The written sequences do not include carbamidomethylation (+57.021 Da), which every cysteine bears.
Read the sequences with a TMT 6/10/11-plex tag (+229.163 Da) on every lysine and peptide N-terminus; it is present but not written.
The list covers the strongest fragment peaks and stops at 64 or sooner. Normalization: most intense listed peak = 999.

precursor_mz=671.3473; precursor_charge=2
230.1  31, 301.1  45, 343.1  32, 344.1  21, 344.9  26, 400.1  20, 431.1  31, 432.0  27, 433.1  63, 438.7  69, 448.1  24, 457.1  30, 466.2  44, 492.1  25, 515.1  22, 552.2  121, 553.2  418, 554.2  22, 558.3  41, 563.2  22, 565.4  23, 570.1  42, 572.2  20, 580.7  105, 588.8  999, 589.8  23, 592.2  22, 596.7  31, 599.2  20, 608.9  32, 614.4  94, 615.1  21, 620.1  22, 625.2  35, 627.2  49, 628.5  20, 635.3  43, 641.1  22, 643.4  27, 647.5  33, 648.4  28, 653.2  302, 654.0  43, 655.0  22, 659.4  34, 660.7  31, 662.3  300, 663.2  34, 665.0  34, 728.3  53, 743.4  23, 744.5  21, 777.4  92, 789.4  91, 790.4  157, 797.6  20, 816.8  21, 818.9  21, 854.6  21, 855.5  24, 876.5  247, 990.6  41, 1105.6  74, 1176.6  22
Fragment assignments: {"y4": 466.2, "y6": 728.3, "b4": 614.4, "b5": 777.4, "b6": 876.5, "b7": 990.6, "b8": 1105.6, "b9": 1176.6, "y4-H2O": 448.1, "prec-H2O++": 662.3}
Matches: {"LGDVYVNDAF": 0.99}
Modified residues: only the fixed ones | Formula: C59[13C]4H93N12[15N]O19 | Calculated monoisotopic mass: 1340.6815 Da | Precursor error: -1.1 ppm | Share of listed intensity explained: 22% | Cleavages seen: 6 of 9

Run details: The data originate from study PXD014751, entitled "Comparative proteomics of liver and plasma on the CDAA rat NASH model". The sample under study is from Rattus norvegicus. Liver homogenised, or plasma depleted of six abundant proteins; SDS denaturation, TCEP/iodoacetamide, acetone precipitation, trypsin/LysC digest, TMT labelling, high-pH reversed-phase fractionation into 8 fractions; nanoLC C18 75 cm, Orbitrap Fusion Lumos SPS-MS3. Sample conditions: strain: Han Wistar (RjHan:WI); time: 12 weeks on diet; diet: CDAA and CSAA animals mixed in one TMT plex. For digestion, trypsin was used. MS/MS on Orbitrap Fusion Lumos, fragmentation by CID. Expect fragment mass errors of up to 0.5 m/z.